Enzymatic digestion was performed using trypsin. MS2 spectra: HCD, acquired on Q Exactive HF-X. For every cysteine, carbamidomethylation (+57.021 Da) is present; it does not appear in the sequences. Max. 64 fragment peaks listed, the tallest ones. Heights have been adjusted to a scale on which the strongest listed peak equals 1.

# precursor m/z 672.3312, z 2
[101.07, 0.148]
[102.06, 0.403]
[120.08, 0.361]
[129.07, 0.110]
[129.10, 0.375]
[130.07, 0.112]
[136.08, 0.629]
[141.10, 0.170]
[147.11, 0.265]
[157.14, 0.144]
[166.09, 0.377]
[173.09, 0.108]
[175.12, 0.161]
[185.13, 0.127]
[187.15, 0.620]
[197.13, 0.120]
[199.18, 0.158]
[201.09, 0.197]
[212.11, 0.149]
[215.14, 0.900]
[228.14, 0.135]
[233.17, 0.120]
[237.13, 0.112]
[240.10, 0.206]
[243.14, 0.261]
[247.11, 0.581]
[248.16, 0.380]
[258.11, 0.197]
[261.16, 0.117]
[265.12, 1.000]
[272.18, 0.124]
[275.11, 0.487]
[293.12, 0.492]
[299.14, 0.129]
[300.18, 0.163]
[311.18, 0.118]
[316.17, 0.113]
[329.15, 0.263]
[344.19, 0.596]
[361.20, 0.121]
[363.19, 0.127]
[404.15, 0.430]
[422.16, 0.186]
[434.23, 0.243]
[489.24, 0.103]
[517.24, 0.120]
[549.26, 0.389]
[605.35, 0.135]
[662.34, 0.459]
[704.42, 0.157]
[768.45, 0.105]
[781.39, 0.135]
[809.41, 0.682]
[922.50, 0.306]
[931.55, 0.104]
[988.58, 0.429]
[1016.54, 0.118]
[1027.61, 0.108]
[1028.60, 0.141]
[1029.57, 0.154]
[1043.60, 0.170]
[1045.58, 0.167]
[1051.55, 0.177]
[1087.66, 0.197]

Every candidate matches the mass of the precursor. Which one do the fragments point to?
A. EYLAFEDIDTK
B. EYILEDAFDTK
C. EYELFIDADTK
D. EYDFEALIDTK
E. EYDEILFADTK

C, that is, EYELFIDADTK.

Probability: 0.99
Annotated peaks:
* 102.06 = a1
* 120.08 = immonium F
* 129.10 = y1-H2O
* 136.08 = immonium Y
* 147.11 = y1
* 215.14 = int(EL-CO)
* 233.17 = int(LF-CO)
* 243.14 = int(EL)
* 248.16 = y2
* 261.16 = int(LF)
* 265.12 = a2
* 275.11 = b2-H2O
* 293.12 = b2
* 363.19 = y3
* 404.15 = b3-H2O
* 422.16 = b3
* 434.23 = y4
* 517.24 = b4-H2O
* 549.26 = y5
* 662.34 = y6
* 809.41 = y7
* 922.50 = y8
* 1051.55 = y9